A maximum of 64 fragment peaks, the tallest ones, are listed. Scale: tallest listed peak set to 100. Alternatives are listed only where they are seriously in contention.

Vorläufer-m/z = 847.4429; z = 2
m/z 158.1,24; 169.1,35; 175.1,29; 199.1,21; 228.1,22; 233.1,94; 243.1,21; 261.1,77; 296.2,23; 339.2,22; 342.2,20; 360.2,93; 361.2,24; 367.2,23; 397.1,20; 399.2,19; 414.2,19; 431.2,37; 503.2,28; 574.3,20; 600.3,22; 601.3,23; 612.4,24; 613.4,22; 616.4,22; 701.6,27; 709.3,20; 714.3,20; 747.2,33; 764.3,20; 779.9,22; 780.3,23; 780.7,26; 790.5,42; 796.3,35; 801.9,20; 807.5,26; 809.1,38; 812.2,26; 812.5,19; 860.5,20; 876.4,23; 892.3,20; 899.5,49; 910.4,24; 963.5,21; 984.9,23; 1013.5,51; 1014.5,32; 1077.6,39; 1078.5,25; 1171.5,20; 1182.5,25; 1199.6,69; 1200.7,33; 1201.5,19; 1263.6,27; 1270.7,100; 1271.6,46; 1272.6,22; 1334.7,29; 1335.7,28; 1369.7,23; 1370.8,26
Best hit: M(ox)IVAWNSLM(ox)ISGLAR
Chance of being right: 0.99
Molecular formula: C74H124N20O21S2 | Theoretical neutral mass: 1692.8691 Da | Error: +1.2 ppm | Intensity explained: 35% | Bonds covered: 9 of 14 | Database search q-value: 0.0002 | Protein match: Spermatogenesis-associated protein 20-like TRX domain-containing protein (Tery_0863, Q117Q5) | Residues: 431-445 | Precursor neutral mass: 1692.871 Da
Fragment annotation: 233.1 is a2, 360.2 is b3, 261.1 is b2, 1077.6 is y10, 431.2 is b4, 1334.7 is y12, 175.1 is y1, 503.2 is y5, 1263.6 is y11, 1078.5 is b9, 158.1 is y1-NH3, 361.2 is b3 13C, 876.4 is y8, 616.4 is y6, 228.1 is y2-H2O, 243.1 is b2-H2O, 963.5 is y9, 342.2 is b3-H2O or y3-NH3, 714.3 is b6-NH3, 399.2 is y4-NH3

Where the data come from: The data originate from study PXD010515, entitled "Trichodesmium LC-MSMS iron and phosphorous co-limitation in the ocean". Taxon: Trichodesmium erythraeum IMS101. Recorded for this sample: strain: IMS101. The proteins underwent trypsin digestion. Instrument used: Orbitrap Fusion. Expect fragment mass errors of up to 0.5 m/z.